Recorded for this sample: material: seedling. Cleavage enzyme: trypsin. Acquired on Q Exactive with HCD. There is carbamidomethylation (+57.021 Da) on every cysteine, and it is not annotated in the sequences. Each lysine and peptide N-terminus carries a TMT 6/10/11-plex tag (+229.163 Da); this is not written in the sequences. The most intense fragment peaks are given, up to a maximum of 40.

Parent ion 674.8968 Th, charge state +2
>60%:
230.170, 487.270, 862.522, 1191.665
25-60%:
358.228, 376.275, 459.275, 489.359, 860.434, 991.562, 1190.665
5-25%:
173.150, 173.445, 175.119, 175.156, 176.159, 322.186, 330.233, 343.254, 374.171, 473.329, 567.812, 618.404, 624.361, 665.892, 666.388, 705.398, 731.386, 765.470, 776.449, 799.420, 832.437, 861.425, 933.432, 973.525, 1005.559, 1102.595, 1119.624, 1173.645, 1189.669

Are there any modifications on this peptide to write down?
No, none to report.

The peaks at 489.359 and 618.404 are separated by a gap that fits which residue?
The spacing of 129.045 matches glutamate (E), whose residue mass is 129.043.

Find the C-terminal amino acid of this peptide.
Lysine, written K.

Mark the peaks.
- 376.275: y1 +K
- 489.359: y2 +L
- 618.404: y3 +E
- 765.470: y4 +F
- 862.522: y5 +P
- 991.562: y6 +E
- 358.228: b1 +Q
- 487.270: b2 +E
- 731.386: b4 +PF
- 860.434: b5 +E
- 973.525: b6 +L
- 330.233: a1
- 459.275: a2
- 832.437: a5
- 665.892: prec-H2O++
- 666.388: prec-NH3++
- 374.171: internal EPF
- 230.170: cleaved tag

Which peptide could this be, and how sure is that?
* QEPFELK 99%

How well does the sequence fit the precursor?
Calculated m/z 674.8975 implies an error of -1.0 ppm.

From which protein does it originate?
Alpha-L-arabinofuranosidase 1 (ASD1, Q9SG80), residues 375 to 381 (other genes whose proteins hold it: 2).

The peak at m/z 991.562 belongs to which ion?
It is y6 at m/z 991.562: the last 6 residues (EPFELK), charge 1+.